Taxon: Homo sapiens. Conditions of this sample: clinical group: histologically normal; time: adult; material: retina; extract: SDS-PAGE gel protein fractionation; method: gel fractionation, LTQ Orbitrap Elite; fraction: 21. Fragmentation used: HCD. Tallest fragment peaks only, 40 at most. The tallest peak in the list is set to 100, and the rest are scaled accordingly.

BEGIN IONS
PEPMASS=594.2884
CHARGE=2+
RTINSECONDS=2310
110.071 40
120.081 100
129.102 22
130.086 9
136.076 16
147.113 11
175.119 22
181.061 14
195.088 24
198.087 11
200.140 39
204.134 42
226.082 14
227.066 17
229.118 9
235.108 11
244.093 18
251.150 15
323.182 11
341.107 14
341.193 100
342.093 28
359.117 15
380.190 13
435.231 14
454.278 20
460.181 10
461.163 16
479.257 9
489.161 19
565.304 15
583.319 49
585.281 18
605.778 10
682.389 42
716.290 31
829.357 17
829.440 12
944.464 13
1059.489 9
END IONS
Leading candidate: QDDFVEIHGK (99%)
Elemental formula: C52H78N14O18 | Cleavages seen: 8 of 9 | Organism: Homo sapiens | Order not shown by the fragments: Q1-D2
Peak annotations: y1 (147.113), y2 (204.134), y3 (341.193), y4 (454.278), y5 (583.319), y6 (682.389), b2 (244.093), b3 (359.117), y1-H2O (129.102), y1-NH3 (130.086), y3-H2O (323.182), y5-H2O (565.304), b2-H2O (226.082), b2-NH3 (227.066), b3-H2O (341.107), b3-NH3 (342.093), b4-NH3 (489.161), b6-H2O (716.290), p-H2O²⁺ (585.281), int HG (195.088), int VE (229.118), int IH (251.150), int EIH (380.190), immonium H (110.071), immonium F (120.081)